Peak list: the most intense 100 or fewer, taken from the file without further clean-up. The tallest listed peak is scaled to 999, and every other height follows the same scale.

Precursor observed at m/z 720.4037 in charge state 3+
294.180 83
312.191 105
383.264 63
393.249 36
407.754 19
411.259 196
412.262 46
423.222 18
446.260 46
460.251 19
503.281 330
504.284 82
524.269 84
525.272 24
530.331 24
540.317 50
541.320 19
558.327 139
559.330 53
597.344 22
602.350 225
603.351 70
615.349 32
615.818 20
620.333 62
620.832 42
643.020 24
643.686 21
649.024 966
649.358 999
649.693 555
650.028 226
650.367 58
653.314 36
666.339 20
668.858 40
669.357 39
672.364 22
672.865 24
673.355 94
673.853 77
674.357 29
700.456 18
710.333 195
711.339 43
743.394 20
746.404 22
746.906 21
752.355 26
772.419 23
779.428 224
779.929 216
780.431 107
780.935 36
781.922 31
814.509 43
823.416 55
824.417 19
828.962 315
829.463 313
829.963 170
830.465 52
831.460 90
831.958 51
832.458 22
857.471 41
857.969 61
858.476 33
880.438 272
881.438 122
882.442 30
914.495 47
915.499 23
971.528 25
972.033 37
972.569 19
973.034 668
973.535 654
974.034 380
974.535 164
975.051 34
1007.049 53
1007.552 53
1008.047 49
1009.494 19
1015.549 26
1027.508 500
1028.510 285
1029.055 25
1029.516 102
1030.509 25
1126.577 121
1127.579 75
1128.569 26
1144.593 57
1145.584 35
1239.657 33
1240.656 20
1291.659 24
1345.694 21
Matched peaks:
mz,ion
294.180,b3-H2O
312.191,b3
407.754,y8(2+)
446.260,y4
503.281,y5
504.284,y5 iso1
602.350,y6
603.351,y6 iso1
649.024,y19(3+)
649.358,y19(3+) iso1
649.693,y19(3+) iso2
650.028,y19(3+) iso3
672.865,y13(2+)
673.355,b13(2+)
673.853,b13(2+) iso1
674.357,b13(2+) iso2
746.404,y14(2+)
746.906,y14(2+) iso1
779.428,b15(2+)
779.929,b15(2+) iso1
780.431,b15(2+) iso2
780.935,b15(2+) iso3
781.922,y15(2+)
814.509,y8
828.962,b16(2+)
829.463,b16(2+) iso1
829.963,b16(2+) iso2
830.465,b16(2+) iso3
831.460,y16(2+)
831.958,y16(2+) iso1
832.458,y16(2+) iso2
857.471,b17(2+)
857.969,b17(2+) iso1
858.476,b17(2+) iso2
971.528,b19(2+)
972.033,b19(2+) iso1
973.034,y19(2+)
973.535,y19(2+) iso1
974.034,y19(2+) iso2
974.535,y19(2+) iso3
1007.049,b20(2+)
1007.552,b20(2+) iso1
1008.047,b20(2+) iso2
1345.694,b13
Putative peptide: ITPSVVAFTDKGEVLVGQ[Deamidated]VAK
Certainty: strong, 95%
Modified residues: deamidation on Q18
Elemental formula: C98H163N23O31
Calculated mass: 2158.1885 Da
Precursor mass error: +0.3 ppm
Matched intensity: 69%
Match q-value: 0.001
Observed mass: 2158.189 Da
Stretches of unproven order: I1-T2, S4-V5, T9-E13, V14-L15, Q18-V19

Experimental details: Protease: trypsin. Instrument: LTQ Orbitrap Velos, CID.